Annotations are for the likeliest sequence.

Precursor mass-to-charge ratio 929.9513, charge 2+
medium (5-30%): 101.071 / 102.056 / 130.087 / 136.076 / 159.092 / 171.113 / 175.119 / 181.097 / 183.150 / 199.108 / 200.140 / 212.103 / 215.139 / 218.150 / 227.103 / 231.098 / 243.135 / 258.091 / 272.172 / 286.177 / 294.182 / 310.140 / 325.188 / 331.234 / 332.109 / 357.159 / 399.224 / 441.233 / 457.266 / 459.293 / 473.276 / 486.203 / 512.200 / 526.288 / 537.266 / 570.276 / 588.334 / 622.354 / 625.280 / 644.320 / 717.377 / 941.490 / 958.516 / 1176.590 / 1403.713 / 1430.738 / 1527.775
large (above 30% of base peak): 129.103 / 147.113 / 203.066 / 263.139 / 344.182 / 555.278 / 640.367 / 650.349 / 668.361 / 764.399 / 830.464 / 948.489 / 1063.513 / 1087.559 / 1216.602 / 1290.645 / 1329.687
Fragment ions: {"imm Q": 101.07, "imm E": 102.06, "y1-H2O": 129.10, "y1-NH3": 130.09, "y1": 147.11, "y2-H2O": 200.14, "b2": 203.07, "y2": 218.15, "y3": 331.23, "b3": 332.11, "int TLE": 344.18, "int EPTL": 441.23, "y4": 459.29, "b5-H2O": 512.20, "int PTLEE": 570.28, "y5": 588.33, "b6-H2O": 625.28, "y6": 717.38, "y13^2+": 764.40, "y7": 830.46, "y8-NH3": 941.49, "y8": 958.52, "y9": 1087.56, "y10": 1216.60, "y11": 1329.69, "y12": 1430.74, "y13": 1527.78}
Proposed peptide: SDEPTLEEQLEEQLAK
Confidence in the match: almost certain
Chemical formula: C78H127N19O33
Theoretical neutral mass: 1857.8844 Da
Precursor mass error: +2.0 ppm
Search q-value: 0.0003
Protein match: peptidylprolyl isomerase (LOC116303842, A0A6P8ISL5)
Position in protein: 75-90
Measured neutral mass: 1857.888 Da
Residues the ladder does not order: S1-D2

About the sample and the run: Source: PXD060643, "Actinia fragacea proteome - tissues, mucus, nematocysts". The sample derives from Actinia fragacea. Conditions of this sample: extract: SDT buffer protein extract, trypsin digest. The peptides come from proteins digested with trypsin. The instrument in this experiment was Q Exactive HF; ions were fragmented by HCD.